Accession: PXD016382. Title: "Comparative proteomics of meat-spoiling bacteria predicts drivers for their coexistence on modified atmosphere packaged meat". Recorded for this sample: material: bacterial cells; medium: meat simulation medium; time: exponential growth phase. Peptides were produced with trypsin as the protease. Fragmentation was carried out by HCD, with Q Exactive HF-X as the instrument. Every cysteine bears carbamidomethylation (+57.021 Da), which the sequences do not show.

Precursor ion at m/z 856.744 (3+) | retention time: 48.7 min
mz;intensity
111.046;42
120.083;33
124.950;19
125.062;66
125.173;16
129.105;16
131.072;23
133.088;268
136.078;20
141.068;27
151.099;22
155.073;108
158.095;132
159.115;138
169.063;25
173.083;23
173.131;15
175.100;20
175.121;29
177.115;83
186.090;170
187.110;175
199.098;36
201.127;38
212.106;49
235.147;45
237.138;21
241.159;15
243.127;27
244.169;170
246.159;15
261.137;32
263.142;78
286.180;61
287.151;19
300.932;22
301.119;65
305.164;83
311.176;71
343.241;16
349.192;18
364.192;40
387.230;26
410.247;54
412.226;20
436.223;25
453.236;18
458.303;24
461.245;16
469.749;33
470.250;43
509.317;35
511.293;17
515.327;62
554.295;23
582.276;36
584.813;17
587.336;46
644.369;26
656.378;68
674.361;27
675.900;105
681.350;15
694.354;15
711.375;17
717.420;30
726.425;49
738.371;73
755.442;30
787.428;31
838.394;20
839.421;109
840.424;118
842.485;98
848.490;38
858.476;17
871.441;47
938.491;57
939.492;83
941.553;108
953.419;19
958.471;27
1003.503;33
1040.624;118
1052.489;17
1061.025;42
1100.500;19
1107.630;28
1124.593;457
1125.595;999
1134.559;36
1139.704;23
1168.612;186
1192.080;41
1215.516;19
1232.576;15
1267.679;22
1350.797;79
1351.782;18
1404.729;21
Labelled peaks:
- 120.083: imm(F)
- 158.095: a2
- 169.063: b2-NH3
- 175.121: y1
- 186.090: b2
- 246.159: y2
- 301.119: b3
- 436.223: y8++
- 584.813: y11++
- 694.354: y13-NH3++
- 871.441: y8
- 958.471: y9
- 1003.503: y19++
- 1061.025: y20++
- 1134.559: y21++
- 1168.612: y11
- 1192.080: y22++
- 1267.679: y12
- 1404.729: y13
Likeliest peptide: NADFDGDQMAVHVPLSPEAQAEAR
Probability correct: 90%
Competing matches: none
PTMs: none
Chemical formula: C108H166N32O39S
Calculated monoisotopic mass: 2567.1711 Da
Intensity explained: 16%
Cleavages seen: 11 of 23
Taxon: Brochothrix thermosphacta
Cleavage: one end was not made by the enzyme